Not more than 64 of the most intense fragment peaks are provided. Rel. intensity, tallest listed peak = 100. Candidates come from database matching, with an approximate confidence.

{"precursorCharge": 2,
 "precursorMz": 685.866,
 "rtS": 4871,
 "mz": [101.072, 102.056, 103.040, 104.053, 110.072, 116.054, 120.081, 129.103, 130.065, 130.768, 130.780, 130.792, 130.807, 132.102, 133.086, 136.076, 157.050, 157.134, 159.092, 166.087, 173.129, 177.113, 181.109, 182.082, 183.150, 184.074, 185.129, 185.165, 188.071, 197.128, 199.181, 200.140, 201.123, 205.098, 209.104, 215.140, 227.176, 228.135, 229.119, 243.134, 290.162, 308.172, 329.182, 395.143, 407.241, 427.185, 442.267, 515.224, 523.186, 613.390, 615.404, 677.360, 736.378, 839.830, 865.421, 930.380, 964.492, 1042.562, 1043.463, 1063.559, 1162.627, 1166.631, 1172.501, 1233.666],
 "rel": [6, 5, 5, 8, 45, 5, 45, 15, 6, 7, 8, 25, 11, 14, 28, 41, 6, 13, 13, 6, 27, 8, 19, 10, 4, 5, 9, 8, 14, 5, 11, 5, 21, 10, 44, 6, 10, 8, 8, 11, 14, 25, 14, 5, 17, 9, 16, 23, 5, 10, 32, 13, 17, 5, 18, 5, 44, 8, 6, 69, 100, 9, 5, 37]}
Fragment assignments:
102.056: immonium E
110.072: immonium H
120.081: immonium F
159.092: immonium W
181.109: a2+
201.123: int. VE-CO
205.098: y1+
209.104: b2+
229.119: int. VE
290.162: b3-H2O+
308.172: b3+
407.241: b4+
736.378: y5+
865.421: y6+
964.492: y7+
1063.559: y8+
1162.627: y9+
1166.631: b10+
1233.666: y10+
Sequence: HAVVVEFRDLW 99%
Mods: none | Formula: C65H95N17O16 | Share of listed intensity explained: 53% | Bond coverage: 7 of 10 | Protein match: Protein arginine N-methyltransferase 7 (PRMT7, Q9NVM4) | Location: 518-528

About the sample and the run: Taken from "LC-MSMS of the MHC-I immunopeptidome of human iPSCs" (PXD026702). The sample originates from Homo sapiens. Conditions of this sample: strain: Fibro-iPSC; material: cells; treatment: interferon gamma; dose: 40 ng/mL; time: 72 hours; extract: MHC class I immunoprecipitation (W6/32). The experiment did not involve protease digestion of the sample. Tandem mass spectra were obtained on Q Exactive HF.